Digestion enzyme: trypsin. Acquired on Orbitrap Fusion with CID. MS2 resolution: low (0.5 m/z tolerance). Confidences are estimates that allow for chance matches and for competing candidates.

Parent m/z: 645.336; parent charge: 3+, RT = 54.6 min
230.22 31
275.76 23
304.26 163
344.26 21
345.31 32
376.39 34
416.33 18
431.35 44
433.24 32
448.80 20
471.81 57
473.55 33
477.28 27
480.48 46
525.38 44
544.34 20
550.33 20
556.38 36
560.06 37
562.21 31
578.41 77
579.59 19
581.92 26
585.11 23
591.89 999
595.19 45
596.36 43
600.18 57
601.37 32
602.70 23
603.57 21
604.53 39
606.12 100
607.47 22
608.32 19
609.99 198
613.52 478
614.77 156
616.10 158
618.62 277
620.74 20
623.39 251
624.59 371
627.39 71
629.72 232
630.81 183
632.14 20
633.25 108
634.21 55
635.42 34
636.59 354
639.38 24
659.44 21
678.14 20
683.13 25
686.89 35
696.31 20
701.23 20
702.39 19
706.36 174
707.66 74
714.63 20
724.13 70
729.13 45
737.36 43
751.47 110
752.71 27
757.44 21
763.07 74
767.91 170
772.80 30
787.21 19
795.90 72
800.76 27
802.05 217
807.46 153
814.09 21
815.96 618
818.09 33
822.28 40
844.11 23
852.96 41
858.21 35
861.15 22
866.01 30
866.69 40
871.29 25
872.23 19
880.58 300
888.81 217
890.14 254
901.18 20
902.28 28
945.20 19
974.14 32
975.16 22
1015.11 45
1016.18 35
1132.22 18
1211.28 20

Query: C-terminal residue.
R (arginine).

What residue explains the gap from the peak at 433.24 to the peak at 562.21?
Delta = 128.97; match: glutamate (E) (residue mass 129.04).

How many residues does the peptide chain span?
Peptide length = 14 residues.

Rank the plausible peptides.
(+229.16)-NSFQPVNSLREEER
How sure: confident, 99%

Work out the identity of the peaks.
b12++ (815.96), b13++ (880.58), b4 (706.36), y2 (304.26), y10++ (614.77), b11++ (751.47), y10-H2O++ (606.12), b3 (578.41), b2 (431.35), y3 (433.24), y4 (562.21), b1 (344.26), b3 iso1 (579.59)

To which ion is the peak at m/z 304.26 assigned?
You are looking at y2 at m/z 304.26, which corresponds to the last 2 residues (ER), charge 1+.